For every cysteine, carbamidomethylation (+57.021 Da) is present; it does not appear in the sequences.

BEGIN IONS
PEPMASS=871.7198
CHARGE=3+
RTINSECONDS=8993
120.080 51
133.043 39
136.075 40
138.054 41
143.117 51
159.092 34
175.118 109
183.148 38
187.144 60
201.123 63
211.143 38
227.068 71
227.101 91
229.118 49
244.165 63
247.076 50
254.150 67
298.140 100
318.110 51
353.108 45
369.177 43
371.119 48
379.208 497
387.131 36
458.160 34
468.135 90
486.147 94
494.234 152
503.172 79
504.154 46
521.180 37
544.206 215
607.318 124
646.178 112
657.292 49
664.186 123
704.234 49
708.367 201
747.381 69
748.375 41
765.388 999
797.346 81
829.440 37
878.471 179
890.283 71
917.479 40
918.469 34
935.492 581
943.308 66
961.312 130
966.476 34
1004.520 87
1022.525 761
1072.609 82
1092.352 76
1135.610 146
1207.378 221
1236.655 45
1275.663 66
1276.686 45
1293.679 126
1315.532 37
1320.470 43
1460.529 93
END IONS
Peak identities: y1 = 175.12, y3 = 379.21, y4 = 494.23, y5 = 607.32, y6 = 708.37, y7 = 765.39, y8 = 878.47, y9 = 935.49, y10 = 1022.53, y11 = 1135.61, y12 = 1236.66, y13 = 1293.68, b5 = 504.15, b6 = 664.19, b8 = 890.28, b9 = 961.31, b10 = 1092.35, b11 = 1207.38, b12 = 1320.47, y7-H2O = 747.38, y9-H2O = 917.48, y9-NH3 = 918.47, y10-H2O = 1004.52, y13-H2O = 1275.66, y19-H2O++ = 966.48, b2-H2O = 227.07, b4-H2O = 371.12, b5-H2O = 486.15, b6-H2O = 646.18, b9-H2O = 943.31, b14-H2O = 1460.53, int. LS = 201.12, int. PE = 227.10, int. DL = 229.12, int. MD = 247.08, int. PEA = 298.14, int. AMD = 318.11, int. CPE = 387.13, int. PEAMD = 544.21, int. PEAMDL = 657.29, imm(F) = 120.08, imm(C(cam)) = 133.04
Sequence: EDGSDCPEAMDLGTLSGIGTLDGFR
Assignment confidence: almost certain, 99%
Modifications: only the fixed ones
Calculated monoisotopic mass: 2612.1370 Da
Precursor mass error: +0.2 ppm
Cleavages seen: 18 of 24
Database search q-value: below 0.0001
Protein: Fibrinogen alpha chain (FGA, P02671)
Protein's organism: Homo sapiens
Stretches of unproven order: E1-D5, P7-E8, G23-F24

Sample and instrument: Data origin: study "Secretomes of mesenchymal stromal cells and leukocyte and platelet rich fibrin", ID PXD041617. The sample was sourced from Homo sapiens. The sample: material: L-PRF conditioned medium; extract: conditioned medium, 3 kDa ultrafiltration. Digestion enzyme: trypsin. Fragmentation by HCD; spectra measured on LTQ Orbitrap Elite.